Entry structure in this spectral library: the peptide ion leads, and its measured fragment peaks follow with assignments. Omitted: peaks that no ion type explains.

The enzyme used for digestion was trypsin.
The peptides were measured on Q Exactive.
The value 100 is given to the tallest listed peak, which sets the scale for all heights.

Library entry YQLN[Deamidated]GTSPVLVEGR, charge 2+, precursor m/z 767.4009
101.072   1 immonium Q
136.076   100 immonium Y
169.134   1 internal PV-CO
175.120   4 y1
197.129   4 internal PV
214.156   4 internal QL-CO
232.141   15 y2
242.151   3 internal QL
264.134   5 a2
275.103   20 b2-NH3
292.129   73 b2
310.214   1 internal PVL
357.178   2 internal QLN[Deamidated]
361.184   14 y3
385.235   1 y7++
405.216   6 b3
460.254   10 y4
503.215   2 b4-NH3
520.240   2 b4
573.336   9 y5
672.406   3 y6
676.862   5 y13-H2O++
769.458   38 y7
856.489   31 y8
957.536   11 y9
996.551   2 y10-H2O
1014.559   49 y10
1112.567   3 y11-NH3
1129.586   55 y11
1242.673   72 y12
1353.709   5 y13-NH3
How sure: 99%

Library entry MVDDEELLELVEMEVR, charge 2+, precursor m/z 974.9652
102.056   7 immonium E
104.053   26 immonium M
175.119   41 y1
199.181   6 internal LL-CO
201.124   7 internal VE-CO
203.121   82 a2
215.103   5 internal VD
215.139   8 internal EL-CO
227.176   3 internal LL
229.119   7 internal VE
231.061   13 internal DD
231.117   28 b2
241.083   6 internal EE-H2O
243.135   15 internal EL
245.076   13 internal DE
257.161   6 y2-NH3
259.093   11 internal EE
261.090   9 internal EM
274.188   40 y2
330.130   9 internal VDD
346.143   16 b3
356.220   3 internal ELL
360.104   20 internal DDE
372.179   8 internal EEL
374.121   15 internal DEE
403.232   15 y3
459.172   6 internal VDDE
461.168   19 b4
487.203   3 internal DEEL
489.145   29 internal DDEE
534.273   33 y4
590.213   10 b5
645.300   5 y5-H2O
663.314   50 y5
680.357   6 y11++
719.251   17 b6
762.382   56 y6
832.334   10 b7
875.467   60 y7
986.502   7 y8-H2O
1004.510   100 y8
1117.594   94 y9
1230.679   54 y10
1341.712   3 y11-H2O
1359.730   31 y11
1488.758   11 y12
1603.788   9 y13
1718.825   24 y14
How sure: 99%

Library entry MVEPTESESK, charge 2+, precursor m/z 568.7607
102.056   5 immonium E
104.053   17 immonium M
129.102   10 y1-H2O
130.087   3 y1-NH3
147.113   5 y1
171.114   2 internal PT-CO
181.097   5 internal PT-H2O
199.071   2 internal ES-H2O
199.108   3 internal PT
201.123   3 internal VE-CO
203.121   100 a2
216.134   2 y2-H2O
217.083   2 internal ES
229.118   5 internal VE
231.117   33 b2
234.145   11 y2
310.140   6 internal EPT-H2O
328.151   4 internal EPT
345.178   3 y3-H2O
360.159   4 b3
363.188   3 y3
389.186   9 y7++
415.185   3 internal PTES
432.210   2 y4-H2O
450.221   16 y4
544.227   5 internal PTESE
561.253   3 y5-H2O
579.262   8 y5
631.253   2 internal PTESES
662.304   2 y6-H2O
680.310   10 y6
759.354   5 y7-H2O
777.364   47 y7
888.396   15 y8-H2O
906.406   15 y8
1005.472   5 y9
How sure: 99%

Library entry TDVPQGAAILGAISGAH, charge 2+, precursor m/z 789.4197
101.071   7 immonium Q
110.072   28 immonium H
129.066   5 internal GA
156.077   88 y1
173.129   34 internal IS-CO
189.088   15 a2
197.129   3 internal VP
198.124   23 internal PQ-CO
201.123   12 internal IS
217.082   70 b2
226.119   100 internal PQ
227.116   16 y2
242.150   7 internal LGA
257.125   3 internal QGA
283.141   38 internal PQG
284.137   23 y3
313.188   9 internal GAAI
316.153   11 b3
325.189   3 internal VPQ
353.156   3 y4-H2O
354.178   35 internal PQGA
355.234   6 internal AILG
371.168   54 y4
425.215   31 internal PQGAA
484.252   22 y5
538.298   32 internal PQGAAI
555.285   14 y6
574.319   11 y13-H2O++
583.322   3 y13++
612.311   71 y7
622.844   3 y14-H2O++
623.334   19 y14-NH3++
631.847   85 y14++
681.382   3 y15++
707.383   6 y8-H2O
725.395   75 y8
740.356   7 b8
838.479   34 y9
909.517   45 y10
980.557   17 y11
1019.560   2 y12-H2O
1037.576   70 y12
1148.612   18 y13-NH3
1165.624   8 y13
1244.677   3 y14-H2O
1262.690   41 y14
How sure: 99%

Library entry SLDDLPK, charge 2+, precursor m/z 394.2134
129.102   58 y1-H2O
130.087   39 y1-NH3
147.113   65 y1
173.129   100 a2
183.113   8 b2-H2O
201.123   23 b2
226.156   10 y2-H2O
244.166   68 y2
316.152   10 b3
357.250   8 y3
472.283   9 y4
587.303   25 y5
How sure: 95%